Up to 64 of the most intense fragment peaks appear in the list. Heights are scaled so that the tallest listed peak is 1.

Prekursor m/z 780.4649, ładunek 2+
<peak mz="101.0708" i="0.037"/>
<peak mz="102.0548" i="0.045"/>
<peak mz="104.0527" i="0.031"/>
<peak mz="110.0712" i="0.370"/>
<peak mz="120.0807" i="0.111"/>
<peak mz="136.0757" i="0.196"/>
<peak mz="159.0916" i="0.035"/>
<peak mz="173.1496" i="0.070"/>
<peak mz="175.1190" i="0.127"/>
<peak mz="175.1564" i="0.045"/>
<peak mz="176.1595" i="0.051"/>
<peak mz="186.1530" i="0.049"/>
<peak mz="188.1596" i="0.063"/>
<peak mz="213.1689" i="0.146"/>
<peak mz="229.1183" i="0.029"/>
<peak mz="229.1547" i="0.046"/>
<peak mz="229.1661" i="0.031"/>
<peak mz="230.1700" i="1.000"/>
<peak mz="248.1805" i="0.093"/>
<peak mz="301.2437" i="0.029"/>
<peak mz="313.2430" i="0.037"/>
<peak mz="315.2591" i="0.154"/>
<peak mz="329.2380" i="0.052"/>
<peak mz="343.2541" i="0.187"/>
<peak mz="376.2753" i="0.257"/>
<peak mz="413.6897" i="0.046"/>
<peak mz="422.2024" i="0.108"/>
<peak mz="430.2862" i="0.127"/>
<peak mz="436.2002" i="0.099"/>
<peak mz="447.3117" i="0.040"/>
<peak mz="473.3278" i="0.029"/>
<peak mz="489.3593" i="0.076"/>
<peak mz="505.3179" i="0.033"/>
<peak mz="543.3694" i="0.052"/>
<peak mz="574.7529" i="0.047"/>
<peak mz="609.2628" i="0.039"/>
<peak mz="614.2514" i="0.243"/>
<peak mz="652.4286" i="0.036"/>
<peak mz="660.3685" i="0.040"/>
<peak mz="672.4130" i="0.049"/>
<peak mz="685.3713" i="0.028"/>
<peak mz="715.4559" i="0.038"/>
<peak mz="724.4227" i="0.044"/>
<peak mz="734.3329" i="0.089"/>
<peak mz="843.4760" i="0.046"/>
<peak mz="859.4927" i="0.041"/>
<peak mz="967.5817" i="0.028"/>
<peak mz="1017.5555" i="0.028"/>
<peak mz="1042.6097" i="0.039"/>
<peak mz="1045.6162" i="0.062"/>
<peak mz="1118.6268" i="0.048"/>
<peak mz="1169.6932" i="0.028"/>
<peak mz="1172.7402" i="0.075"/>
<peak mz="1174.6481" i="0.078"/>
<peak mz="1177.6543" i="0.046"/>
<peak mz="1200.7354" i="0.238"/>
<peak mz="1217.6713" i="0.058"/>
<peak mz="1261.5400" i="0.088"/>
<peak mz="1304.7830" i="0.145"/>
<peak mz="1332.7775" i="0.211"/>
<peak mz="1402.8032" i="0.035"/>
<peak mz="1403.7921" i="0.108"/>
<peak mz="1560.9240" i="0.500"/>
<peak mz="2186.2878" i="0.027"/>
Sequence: (tmt)-ISIEGNK(tmt)MPL
ID confidence: near certain
Molecular formula: C64[13C]8H124N14[15N]2O19S; Precursor mass error: -0.4 ppm; Backbone bonds with an ion: 7 of 9; Species: Homo sapiens; Measured neutral mass: 1558.915 Da; Stretches of unproven order: G5-N6, P9-L10
Peak identities:
<peak mz="101.0708" i="0.037"/> = n/a
<peak mz="102.0548" i="0.045"/> = Imm-E
<peak mz="104.0527" i="0.031"/> = Imm-M
<peak mz="110.0712" i="0.370"/> = n/a
<peak mz="120.0807" i="0.111"/> = n/a
<peak mz="136.0757" i="0.196"/> = n/a
<peak mz="159.0916" i="0.035"/> = n/a
<peak mz="173.1496" i="0.070"/> = n/a
<peak mz="175.1190" i="0.127"/> = n/a
<peak mz="175.1564" i="0.045"/> = n/a
<peak mz="176.1595" i="0.051"/> = n/a
<peak mz="186.1530" i="0.049"/> = n/a
<peak mz="188.1596" i="0.063"/> = n/a
<peak mz="213.1689" i="0.146"/> = n/a
<peak mz="229.1183" i="0.029"/> = n/a
<peak mz="229.1547" i="0.046"/> = y2
<peak mz="229.1661" i="0.031"/> = n/a
<peak mz="230.1700" i="1.000"/> = intact tag
<peak mz="248.1805" i="0.093"/> = n/a
<peak mz="301.2437" i="0.029"/> = n/a
<peak mz="313.2430" i="0.037"/> = n/a
<peak mz="315.2591" i="0.154"/> = a1
<peak mz="329.2380" i="0.052"/> = n/a
<peak mz="343.2541" i="0.187"/> = b1
<peak mz="376.2753" i="0.257"/> = n/a
<peak mz="413.6897" i="0.046"/> = n/a
<peak mz="422.2024" i="0.108"/> = n/a
<peak mz="430.2862" i="0.127"/> = b2
<peak mz="436.2002" i="0.099"/> = n/a
<peak mz="447.3117" i="0.040"/> = n/a
<peak mz="473.3278" i="0.029"/> = n/a
<peak mz="489.3593" i="0.076"/> = n/a
<peak mz="505.3179" i="0.033"/> = n/a
<peak mz="543.3694" i="0.052"/> = b3
<peak mz="574.7529" i="0.047"/> = n/a
<peak mz="609.2628" i="0.039"/> = n/a
<peak mz="614.2514" i="0.243"/> = n/a
<peak mz="652.4286" i="0.036"/> = n/a
<peak mz="660.3685" i="0.040"/> = n/a
<peak mz="672.4130" i="0.049"/> = b4
<peak mz="685.3713" i="0.028"/> = n/a
<peak mz="715.4559" i="0.038"/> = n/a
<peak mz="724.4227" i="0.044"/> = n/a
<peak mz="734.3329" i="0.089"/> = n/a
<peak mz="843.4760" i="0.046"/> = b6
<peak mz="859.4927" i="0.041"/> = n/a
<peak mz="967.5817" i="0.028"/> = n/a
<peak mz="1017.5555" i="0.028"/> = y7
<peak mz="1042.6097" i="0.039"/> = n/a
<peak mz="1045.6162" i="0.062"/> = n/a
<peak mz="1118.6268" i="0.048"/> = n/a
<peak mz="1169.6932" i="0.028"/> = n/a
<peak mz="1172.7402" i="0.075"/> = a7
<peak mz="1174.6481" i="0.078"/> = n/a
<peak mz="1177.6543" i="0.046"/> = n/a
<peak mz="1200.7354" i="0.238"/> = b7
<peak mz="1217.6713" i="0.058"/> = y9
<peak mz="1261.5400" i="0.088"/> = n/a
<peak mz="1304.7830" i="0.145"/> = n/a
<peak mz="1332.7775" i="0.211"/> = n/a
<peak mz="1402.8032" i="0.035"/> = n/a
<peak mz="1403.7921" i="0.108"/> = n/a
<peak mz="1560.9240" i="0.500"/> = n/a
<peak mz="2186.2878" i="0.027"/> = n/a

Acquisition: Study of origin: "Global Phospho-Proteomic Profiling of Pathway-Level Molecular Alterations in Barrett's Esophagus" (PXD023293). The sample is from Homo sapiens. Conditions of this sample: material: esophageal biopsy; multiplexed: Barrett's esophagus, paired adjacent normal and non-Barrett's control biopsies. Digest: trypsin. The mass spectrometer used for acquisition was Q Exactive HF-X. Charge deconvolution was applied to those fragments whose charge was readable.